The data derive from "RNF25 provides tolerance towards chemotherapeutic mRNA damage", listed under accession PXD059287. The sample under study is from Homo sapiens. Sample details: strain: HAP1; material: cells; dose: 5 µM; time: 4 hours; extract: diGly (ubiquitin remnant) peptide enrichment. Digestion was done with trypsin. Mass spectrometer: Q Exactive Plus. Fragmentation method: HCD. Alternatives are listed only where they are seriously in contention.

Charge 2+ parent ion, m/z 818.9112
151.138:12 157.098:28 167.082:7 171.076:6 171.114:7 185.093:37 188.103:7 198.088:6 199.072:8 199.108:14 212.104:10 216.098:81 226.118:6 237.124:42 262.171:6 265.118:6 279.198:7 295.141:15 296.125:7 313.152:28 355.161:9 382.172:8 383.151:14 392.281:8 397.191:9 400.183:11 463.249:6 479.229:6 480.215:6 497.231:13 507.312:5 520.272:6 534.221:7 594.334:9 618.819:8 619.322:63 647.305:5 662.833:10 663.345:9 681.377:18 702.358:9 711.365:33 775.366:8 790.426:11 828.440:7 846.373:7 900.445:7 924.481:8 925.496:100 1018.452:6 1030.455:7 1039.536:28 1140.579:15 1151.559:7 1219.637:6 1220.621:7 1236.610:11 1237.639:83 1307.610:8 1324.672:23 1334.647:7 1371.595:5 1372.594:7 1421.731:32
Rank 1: TNPSPTNPFSSDLQK[+4.0251]
How sure: 99%
Molecular formula: C70H105[2H]4N19O26; Theoretical neutral mass: 1635.8042 Da; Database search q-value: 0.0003; From protein: Protein numb homolog (NUMB, P49757); Protein positions: 631-645; Neutral mass: 1635.808 Da; Order not fixed by the main ion series: T1-N2
Labelled peaks:
925.496  y8
1237.639  y11
216.098  b2
619.322  y11(2+)
185.093  int(PS)
711.365  y13(2+)
1421.731  y13
313.152  b3
157.098  int(PS-CO)
1039.536  y9
1324.672  y12
681.377  y6
295.141  b3-H2O
1140.579  y10
199.108  int(PT)
497.231  b5
151.138  y1
400.183  b4
212.104  int(NP)
662.833  y12(2+)
594.334  y5
702.358  y13-H2O(2+)
199.072  b2-NH3
392.281  y3
382.172  b4-H2O
188.103  a2
828.440  y7
167.082  int(PS-H2O)
534.221  int(PFSSD)
296.125  b3-NH3
1220.621  y11-NH3
279.198  y2
171.114  int(PT-CO)
198.088  b2-H2O
480.215  b5-NH3
520.272  y9(2+)
262.171  y2-NH3
463.249  y8(2+)
1219.637  y11-H2O
479.229  b5-H2O
647.305  int(PFSSDL)
507.312  y4